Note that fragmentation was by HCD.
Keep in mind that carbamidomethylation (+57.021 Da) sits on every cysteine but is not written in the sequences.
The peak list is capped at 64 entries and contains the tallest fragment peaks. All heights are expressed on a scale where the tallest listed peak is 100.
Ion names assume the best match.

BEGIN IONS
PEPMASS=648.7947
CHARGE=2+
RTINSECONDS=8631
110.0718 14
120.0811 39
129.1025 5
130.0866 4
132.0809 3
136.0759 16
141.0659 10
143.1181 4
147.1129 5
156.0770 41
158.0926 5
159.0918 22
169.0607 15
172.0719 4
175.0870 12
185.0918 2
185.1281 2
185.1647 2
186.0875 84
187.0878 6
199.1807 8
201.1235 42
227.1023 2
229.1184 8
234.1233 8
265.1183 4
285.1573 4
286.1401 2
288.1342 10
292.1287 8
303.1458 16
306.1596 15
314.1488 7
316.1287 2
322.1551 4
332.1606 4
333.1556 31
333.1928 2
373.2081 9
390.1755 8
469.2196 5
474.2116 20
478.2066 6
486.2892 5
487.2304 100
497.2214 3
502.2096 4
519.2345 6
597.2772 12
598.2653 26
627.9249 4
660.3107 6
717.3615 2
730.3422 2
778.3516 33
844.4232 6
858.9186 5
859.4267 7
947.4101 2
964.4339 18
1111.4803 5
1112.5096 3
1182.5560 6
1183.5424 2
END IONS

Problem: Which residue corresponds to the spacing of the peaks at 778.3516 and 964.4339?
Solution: A gap of 186.0823 fits tryptophan (W), residue mass 186.0793.

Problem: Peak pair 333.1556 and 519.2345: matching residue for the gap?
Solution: The interval measures 186.0789 and matches tryptophan (W), residue mass 186.0793.

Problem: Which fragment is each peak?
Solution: y1 +H = 156.0770 | y2 +F = 303.1458 | y3 +S = 390.1755 | y4 +P = 487.2304 | y6 +YQ = 778.3516 | y7 +W = 964.4339 | b2 +AN = 186.0875 | b3 +F = 333.1556 | b4 +W = 519.2345 | y4-H2O = 469.2196 | y5-H2O = 597.2772 | y5-NH3 = 598.2653 | y7-NH3 = 947.4101 | y7-NH3^2 = 474.2116 | b2-NH3 = 169.0607 | b3-NH3 = 316.1287 | b4-NH3 = 502.2096 | a2 = 158.0926 | internal PS = 185.0918 | internal YQ = 292.1287 | internal PSF-H2O = 314.1488 | internal PSF = 332.1606 | internal WYQ = 478.2066 | internal FWY = 497.2214 | immonium H = 110.0718 | immonium F = 120.0811 | immonium Y = 136.0759 | immonium W = 159.0918

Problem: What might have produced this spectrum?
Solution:
#1 ANFWYQPSFH, probability 0.99

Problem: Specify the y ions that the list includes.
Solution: y1, y2, y3, y4, y6 and y7.